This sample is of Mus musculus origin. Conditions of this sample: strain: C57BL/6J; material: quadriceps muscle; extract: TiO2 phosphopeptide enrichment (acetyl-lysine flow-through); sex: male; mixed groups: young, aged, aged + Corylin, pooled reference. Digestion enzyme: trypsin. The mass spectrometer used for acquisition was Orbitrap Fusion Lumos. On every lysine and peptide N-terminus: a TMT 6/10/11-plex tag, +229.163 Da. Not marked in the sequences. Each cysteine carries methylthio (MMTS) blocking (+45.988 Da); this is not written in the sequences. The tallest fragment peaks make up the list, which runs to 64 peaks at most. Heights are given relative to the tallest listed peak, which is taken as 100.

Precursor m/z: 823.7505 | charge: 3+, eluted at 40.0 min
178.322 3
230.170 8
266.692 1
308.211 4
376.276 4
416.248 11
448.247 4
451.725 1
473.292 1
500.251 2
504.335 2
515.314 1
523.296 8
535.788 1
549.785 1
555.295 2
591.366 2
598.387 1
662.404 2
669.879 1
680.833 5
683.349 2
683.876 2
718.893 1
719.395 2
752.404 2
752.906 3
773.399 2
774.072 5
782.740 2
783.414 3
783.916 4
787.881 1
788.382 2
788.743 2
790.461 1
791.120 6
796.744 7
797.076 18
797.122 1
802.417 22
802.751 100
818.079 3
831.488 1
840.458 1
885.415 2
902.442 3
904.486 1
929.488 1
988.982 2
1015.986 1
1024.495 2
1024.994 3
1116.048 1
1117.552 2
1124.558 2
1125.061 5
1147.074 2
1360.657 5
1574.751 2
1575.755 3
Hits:
  EREEEPVFDVDSEM[+15.9949]RK - 90%
Modifications: oxidation on M14 | Calculated mass: 2468.2259 Da | Matched intensity: 32% | Bonds covered: 9 of 15 | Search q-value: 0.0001 | Species: Mus musculus | Measured neutral mass: 2468.230 Da | Order not shown by the fragments: E1-R2, F8-D9, V10-D11, S12-M14
Marked peaks: p-CH4SO^3 at 802.42, y5-CH4SO^2 at 416.25, cleaved tag at 230.17, y7-CH4SO^2 at 523.30, b9 at 1360.66, b9^2 at 680.83, y1 at 376.28, y5^2 at 448.25, b11 iso1 at 1575.76, b5 at 902.44, p-NH3^3 at 818.08, y7^2 at 555.30, b11 at 1574.75, b11^2 iso1 at 788.38, b5-NH3 at 885.42, b6^2 at 500.25, b4 at 773.40, b11^2 at 787.88, b5^2 at 451.73, b7^2 at 549.79, b2 at 515.31, y5-CH4SO at 831.49, y2^2 at 266.69